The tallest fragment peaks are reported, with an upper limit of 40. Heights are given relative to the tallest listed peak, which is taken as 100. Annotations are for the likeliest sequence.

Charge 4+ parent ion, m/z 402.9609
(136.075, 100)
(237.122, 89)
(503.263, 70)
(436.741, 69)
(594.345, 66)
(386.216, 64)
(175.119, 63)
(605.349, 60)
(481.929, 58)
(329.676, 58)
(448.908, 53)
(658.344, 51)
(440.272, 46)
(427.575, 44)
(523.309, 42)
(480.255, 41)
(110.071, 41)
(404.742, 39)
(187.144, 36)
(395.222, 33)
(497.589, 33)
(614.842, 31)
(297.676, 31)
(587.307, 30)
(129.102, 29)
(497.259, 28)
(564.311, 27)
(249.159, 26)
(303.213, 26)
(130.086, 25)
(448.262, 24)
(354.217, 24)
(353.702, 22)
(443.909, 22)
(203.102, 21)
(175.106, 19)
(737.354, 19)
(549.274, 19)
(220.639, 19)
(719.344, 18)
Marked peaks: 175.119 = y1 +R; 303.213 = y2 +K; 440.272 = y3 +H; 220.639 = y3²⁺; 587.307 = y4 +M[Oxidation]; 658.344 = y5 +A; 329.676 = y5²⁺; 386.216 = y6²⁺ +L; 436.741 = y7²⁺ +T; 480.255 = y8²⁺ +S; 448.908 = y11³⁺ +RQT; 503.263 = y12³⁺ +Y; 549.274 = b4; 737.354 = b6 +TS; 523.309 = y4-CH4SO; 594.345 = y5-CH4SO; 297.676 = y5-CH4SO²⁺; 354.217 = y6-CH4SO²⁺; 404.742 = y7-CH4SO²⁺; 719.344 = b6-H2O; 237.122 = a2; 110.071 = Imm-H; 136.075 = Imm-Y
Match: TYRQTSTLAM[Oxidation]HKR, probability 99%
Modified residues: oxidation on M10; Formula: C67H113N23O21S; Mass error: -3.5 ppm; Explained intensity: 67%; Bonds covered: 11 of 12; Protein: Zinc finger protein 76 (ZNF76, P36508); Neutral mass: 1607.814 Da; Stretches of unproven order: R3-Q4

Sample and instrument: Sample from Homo sapiens. Proteolytic enzyme: trypsin. Precursor fragmentation: HCD.